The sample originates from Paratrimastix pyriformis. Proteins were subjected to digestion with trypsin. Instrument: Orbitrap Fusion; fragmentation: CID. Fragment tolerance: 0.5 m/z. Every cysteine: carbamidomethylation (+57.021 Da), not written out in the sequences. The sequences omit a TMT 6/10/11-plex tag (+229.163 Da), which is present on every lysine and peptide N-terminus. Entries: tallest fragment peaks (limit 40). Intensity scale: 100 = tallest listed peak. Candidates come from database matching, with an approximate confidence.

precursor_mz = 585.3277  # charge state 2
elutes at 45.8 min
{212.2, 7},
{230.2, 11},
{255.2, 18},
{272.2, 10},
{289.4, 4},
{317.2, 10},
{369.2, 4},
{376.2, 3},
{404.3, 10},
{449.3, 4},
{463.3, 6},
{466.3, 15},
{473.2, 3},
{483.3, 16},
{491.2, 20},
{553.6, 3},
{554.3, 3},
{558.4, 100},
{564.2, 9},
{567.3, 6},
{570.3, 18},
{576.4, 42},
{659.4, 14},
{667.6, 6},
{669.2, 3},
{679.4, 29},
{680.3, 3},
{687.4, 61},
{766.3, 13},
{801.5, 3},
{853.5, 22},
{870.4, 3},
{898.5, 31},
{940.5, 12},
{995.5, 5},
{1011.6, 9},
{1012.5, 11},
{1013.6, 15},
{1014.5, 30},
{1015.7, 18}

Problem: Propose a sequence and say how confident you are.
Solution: SSSPVPNPR
Confidence in the match: 99%

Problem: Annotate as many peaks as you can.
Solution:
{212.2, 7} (?),
{230.2, 11} (?),
{255.2, 18} (y2-NH3),
{272.2, 10} (y2),
{289.4, 4} (a1),
{317.2, 10} (b1),
{369.2, 4} (y3-NH3),
{376.2, 3} (a2),
{404.3, 10} (b2),
{449.3, 4} (?),
{463.3, 6} (a3),
{466.3, 15} (y4-NH3),
{473.2, 3} (b3-H2O),
{483.3, 16} (y4),
{491.2, 20} (b3),
{553.6, 3} (?),
{554.3, 3} (?),
{558.4, 100} (?),
{564.2, 9} (?),
{567.3, 6} (?),
{570.3, 18} (b4-H2O),
{576.4, 42} (parent-H2O^2),
{659.4, 14} (a5),
{667.6, 6} (?),
{669.2, 3} (?),
{679.4, 29} (y6),
{680.3, 3} (y6 M+1),
{687.4, 61} (b5),
{766.3, 13} (y7),
{801.5, 3} (?),
{853.5, 22} (y8),
{870.4, 3} (a7),
{898.5, 31} (b7),
{940.5, 12} (?),
{995.5, 5} (b8),
{1011.6, 9} (?),
{1012.5, 11} (?),
{1013.6, 15} (?),
{1014.5, 30} (?),
{1015.7, 18} (?)